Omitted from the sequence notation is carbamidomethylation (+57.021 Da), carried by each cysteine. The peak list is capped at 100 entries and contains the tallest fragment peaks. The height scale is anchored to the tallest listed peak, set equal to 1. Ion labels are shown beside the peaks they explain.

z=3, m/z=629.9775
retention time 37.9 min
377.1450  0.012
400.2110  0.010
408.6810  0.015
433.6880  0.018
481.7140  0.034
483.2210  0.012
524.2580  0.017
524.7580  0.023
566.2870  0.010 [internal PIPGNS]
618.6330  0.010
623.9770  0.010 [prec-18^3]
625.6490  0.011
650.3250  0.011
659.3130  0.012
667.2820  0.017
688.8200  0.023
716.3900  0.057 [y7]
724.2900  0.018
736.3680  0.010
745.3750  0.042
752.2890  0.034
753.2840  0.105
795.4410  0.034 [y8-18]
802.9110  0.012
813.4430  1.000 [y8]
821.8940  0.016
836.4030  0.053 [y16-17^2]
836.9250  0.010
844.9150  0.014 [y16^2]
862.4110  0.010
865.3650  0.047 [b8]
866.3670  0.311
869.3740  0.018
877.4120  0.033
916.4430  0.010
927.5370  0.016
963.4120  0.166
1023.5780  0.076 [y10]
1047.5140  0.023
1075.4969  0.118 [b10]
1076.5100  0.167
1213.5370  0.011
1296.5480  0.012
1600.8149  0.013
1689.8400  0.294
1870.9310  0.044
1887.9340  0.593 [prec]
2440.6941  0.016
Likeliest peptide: AQSLLDAIPIPGNSPITK with an iron(III) ion in place of three protons (+52.911 Da); the site is not settled, probability 0.40; else none of these, probability 0.60

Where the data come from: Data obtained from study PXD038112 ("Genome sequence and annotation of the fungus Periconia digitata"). Sample organism: Periconia digitata. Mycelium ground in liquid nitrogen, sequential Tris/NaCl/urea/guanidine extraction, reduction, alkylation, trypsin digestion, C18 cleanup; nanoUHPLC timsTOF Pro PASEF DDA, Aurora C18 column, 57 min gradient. Sample details: strain: Y3 (CNCM I-4278); material: mycelium. The enzyme used for digestion was trypsin. Data were collected on timsTOF Pro.